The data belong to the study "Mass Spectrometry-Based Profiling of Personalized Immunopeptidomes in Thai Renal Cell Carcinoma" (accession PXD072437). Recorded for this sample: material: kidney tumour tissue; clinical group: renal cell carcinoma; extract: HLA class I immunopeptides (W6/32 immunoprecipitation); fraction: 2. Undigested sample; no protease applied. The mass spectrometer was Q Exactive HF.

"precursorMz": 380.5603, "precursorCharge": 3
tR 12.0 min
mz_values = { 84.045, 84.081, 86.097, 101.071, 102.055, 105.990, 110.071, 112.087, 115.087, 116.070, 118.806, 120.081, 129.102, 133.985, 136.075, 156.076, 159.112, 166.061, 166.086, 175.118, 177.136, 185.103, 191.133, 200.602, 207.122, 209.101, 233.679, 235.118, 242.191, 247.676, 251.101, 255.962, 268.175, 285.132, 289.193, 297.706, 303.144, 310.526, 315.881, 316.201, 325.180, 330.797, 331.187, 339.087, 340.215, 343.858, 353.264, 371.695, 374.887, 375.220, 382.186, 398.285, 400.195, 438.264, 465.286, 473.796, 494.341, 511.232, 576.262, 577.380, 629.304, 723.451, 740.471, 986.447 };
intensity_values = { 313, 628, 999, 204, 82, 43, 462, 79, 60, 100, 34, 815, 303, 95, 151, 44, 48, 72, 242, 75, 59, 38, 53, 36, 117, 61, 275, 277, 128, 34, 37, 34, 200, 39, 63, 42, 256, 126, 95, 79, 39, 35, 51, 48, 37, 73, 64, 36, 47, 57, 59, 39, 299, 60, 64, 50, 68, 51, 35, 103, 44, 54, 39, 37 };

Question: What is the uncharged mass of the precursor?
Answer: A neutral mass of 1138.659 Da follows from (m/z − 1.00728) × 3.

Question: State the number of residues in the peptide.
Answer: A total of 9 residues.

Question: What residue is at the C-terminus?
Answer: Residue: phenylalanine (F).

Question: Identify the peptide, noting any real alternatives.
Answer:
1) KRILTQPHF, probability 0.99

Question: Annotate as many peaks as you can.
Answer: y1+ (166.086) | y2+ (303.144) | y3+ (400.195) | y3++ (200.602) | y5+ (629.304) | y6++ (371.695) | b3+ (398.285) | b6+ (740.471) | y2-H2O+ (285.132) | y3-H2O+ (382.186) | y4-NH3+ (511.232) | b2-NH3+ (268.175) | b3-NH3++ (191.133) | b4-NH3+ (494.341) | b4-NH3++ (247.676) | b5-H2O++ (297.706) | b6-NH3+ (723.451) | p-NH3+++ (374.887) | int. PH-CO (207.122) | int. PH (235.118) | imm. Q-NH3 (84.045) | imm. K-NH3 (84.081) | imm. L/I (86.097) | imm. Q (101.071) | imm. H (110.071) | imm. R-NH3 (112.087) | imm. F (120.081) | p-NH3+++ 13C (375.220)

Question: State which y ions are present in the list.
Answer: y1, y2, y3, y5 and y6.

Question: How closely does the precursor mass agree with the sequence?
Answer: Calc. m/z 380.5610, error -1.8 ppm.